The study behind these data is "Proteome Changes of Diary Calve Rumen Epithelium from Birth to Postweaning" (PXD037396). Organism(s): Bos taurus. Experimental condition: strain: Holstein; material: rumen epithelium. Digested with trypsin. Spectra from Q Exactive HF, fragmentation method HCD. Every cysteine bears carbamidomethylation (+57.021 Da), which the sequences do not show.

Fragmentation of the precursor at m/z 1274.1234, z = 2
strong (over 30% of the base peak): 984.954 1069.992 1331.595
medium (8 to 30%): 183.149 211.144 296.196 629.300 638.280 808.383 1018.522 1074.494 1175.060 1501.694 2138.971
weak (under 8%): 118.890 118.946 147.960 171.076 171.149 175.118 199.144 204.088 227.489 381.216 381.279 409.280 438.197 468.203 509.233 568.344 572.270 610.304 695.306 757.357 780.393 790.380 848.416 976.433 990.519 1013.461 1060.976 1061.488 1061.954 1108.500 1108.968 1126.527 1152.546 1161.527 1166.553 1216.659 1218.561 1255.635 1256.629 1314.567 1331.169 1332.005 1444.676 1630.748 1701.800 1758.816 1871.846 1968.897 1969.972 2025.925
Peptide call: VVPLP[Oxidation]GPP[Oxidation]GAEGLP[Oxidation]GSP[Oxidation]GFQGPQGDR
Estimated probability: 75%
Alternative assignments: -
Peak identities: y22 2+ 1069.992; y13 1331.595; y20 2+ 984.954; y24 2+ 1175.060; y22 2138.971; y10 1074.494; y15 1501.694; internal PL-CO 183.149; internal PL 211.144; b3 296.196; y6 629.300; y1 175.118; y19 1871.846; internal P[Oxidation]GPP[Oxidation]GA 509.233; b2 199.144; y22-NH3 2+ 1061.488; y16 1630.748; internal P[Oxidation]G 171.076; y23 2+ 1126.527; a2 171.149; y22-H2O 2+ 1060.976; y20 1968.897; y18 1758.816; internal PLP[Oxidation]G 381.216; y12 1218.561; y14 1444.676; y24-NH3 2+ 1166.553; y13-NH3 1314.567; b13 1216.659; y7 757.357; y5 572.270; y21 2025.925; y21 2+ 1013.461; y11 1161.527; y20-NH3 2+ 976.433; b4 409.280; internal P[Oxidation]GPP[Oxidation]G 438.197; y17 1701.800